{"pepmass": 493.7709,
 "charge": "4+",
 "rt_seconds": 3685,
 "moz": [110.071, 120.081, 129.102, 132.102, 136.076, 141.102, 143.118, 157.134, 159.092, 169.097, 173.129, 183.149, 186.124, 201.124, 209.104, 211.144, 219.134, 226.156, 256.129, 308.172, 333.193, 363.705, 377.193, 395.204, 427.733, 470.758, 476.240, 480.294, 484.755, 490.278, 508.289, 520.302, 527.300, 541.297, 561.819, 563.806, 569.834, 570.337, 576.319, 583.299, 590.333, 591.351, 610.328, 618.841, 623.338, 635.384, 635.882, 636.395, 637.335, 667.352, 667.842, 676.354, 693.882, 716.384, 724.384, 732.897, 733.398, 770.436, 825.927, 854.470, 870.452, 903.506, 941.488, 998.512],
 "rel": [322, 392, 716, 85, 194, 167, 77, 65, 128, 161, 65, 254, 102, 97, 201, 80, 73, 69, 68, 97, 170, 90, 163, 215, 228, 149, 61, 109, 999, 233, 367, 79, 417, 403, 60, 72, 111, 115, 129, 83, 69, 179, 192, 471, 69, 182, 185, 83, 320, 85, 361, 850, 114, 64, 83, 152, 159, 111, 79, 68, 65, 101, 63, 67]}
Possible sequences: {"HAVSLLDGGLRHWLRQN": "near certain"}
PTMs: none
Chemical formula: C87H138N30O23
Theoretical neutral mass: 1971.0551 Da
Precursor mass error: -0.3 ppm
Bonds covered: 9 of 16
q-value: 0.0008
From protein: 3-mercaptopyruvate sulfurtransferase (MPST, P25325)
Location: 123-139
Measured neutral mass: 1971.054 Da
Fragment annotation: 716.384 [y5], 561.819 [y8^2+], 590.333 [y9^2+], 618.841 [y10^2+], 676.354 [y11^2+], 732.897 [y12^2+], 209.104 [b2], 308.172 [b3], 395.204 [b4], 508.289 [b5], 610.328 [y10-NH3^2+], 667.352 [y11-H2O^2+], 667.842 [y11-NH3^2+], 724.384 [y12-NH3^2+], 377.193 [b4-H2O], 490.278 [b5-H2O], 480.294 [a5], 110.071 [imm(H)], 159.092 [imm(W)], 733.398 [y12^2+ 13C]

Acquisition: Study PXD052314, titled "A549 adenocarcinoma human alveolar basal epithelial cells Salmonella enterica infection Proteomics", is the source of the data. The study covers Escherichia coli and Homo sapiens. Conditions of this sample: strain: A549; material: cells. Measurement was carried out with no protease digestion. Tandem mass spectra were obtained on Orbitrap Exploris 480 by means of HCD fragmentation.